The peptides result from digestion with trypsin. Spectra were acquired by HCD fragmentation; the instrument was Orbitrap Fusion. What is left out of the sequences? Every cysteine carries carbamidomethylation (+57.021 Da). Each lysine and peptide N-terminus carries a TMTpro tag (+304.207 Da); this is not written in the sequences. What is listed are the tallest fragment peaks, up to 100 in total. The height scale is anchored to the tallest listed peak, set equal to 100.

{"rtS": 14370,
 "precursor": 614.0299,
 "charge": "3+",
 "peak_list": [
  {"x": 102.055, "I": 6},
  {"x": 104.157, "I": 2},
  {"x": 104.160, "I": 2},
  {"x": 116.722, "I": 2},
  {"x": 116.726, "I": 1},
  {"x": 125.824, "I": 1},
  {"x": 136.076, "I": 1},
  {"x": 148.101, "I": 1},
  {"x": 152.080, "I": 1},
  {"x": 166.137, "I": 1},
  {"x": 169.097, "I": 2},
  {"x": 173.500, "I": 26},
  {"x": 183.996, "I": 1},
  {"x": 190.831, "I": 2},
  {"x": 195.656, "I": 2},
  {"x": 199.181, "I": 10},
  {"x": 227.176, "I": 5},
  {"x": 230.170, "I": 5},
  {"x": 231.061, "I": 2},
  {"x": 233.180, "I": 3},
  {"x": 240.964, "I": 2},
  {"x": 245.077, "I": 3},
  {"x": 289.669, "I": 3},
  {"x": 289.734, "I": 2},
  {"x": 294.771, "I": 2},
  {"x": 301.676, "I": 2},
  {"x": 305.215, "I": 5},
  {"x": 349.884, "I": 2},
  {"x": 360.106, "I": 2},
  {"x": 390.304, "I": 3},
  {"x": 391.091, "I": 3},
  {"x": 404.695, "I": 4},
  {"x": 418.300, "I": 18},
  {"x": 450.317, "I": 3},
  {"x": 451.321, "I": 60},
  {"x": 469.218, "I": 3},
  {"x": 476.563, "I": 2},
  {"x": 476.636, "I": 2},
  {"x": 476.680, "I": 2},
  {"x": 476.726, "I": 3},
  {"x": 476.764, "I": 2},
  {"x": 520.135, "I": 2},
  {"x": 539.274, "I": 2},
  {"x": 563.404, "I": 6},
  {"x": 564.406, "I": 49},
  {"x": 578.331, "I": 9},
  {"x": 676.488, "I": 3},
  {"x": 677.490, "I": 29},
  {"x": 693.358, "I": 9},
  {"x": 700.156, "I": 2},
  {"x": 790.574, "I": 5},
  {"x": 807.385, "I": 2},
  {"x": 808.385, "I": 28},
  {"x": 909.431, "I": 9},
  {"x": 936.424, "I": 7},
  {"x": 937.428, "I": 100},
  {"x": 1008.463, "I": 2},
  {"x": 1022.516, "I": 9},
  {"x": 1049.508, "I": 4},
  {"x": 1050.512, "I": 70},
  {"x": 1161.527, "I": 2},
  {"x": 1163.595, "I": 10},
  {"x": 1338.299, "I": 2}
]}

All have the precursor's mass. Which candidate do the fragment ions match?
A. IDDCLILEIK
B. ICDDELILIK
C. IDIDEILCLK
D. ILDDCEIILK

Option B: ICDDELILIK.

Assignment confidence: 0.99
Peak assignments: 102.055 (imm E), 199.181 (LI-CO internal), 227.176 (LI internal), 231.061 (DD internal), 245.077 (DE internal), 305.215 (tag ion), 360.106 (DDE internal), 390.304 (a1), 391.091 (CDD internal), 418.300 (b1), 451.321 (y1), 520.135 (CDDE internal), 564.406 (y2), 578.331 (b2), 677.490 (y3), 693.358 (b3), 790.574 (y4), 808.385 (b4), 909.431 (a5), 937.428 (b5), 1022.516 (a6), 1050.512 (b6), 1163.595 (b7)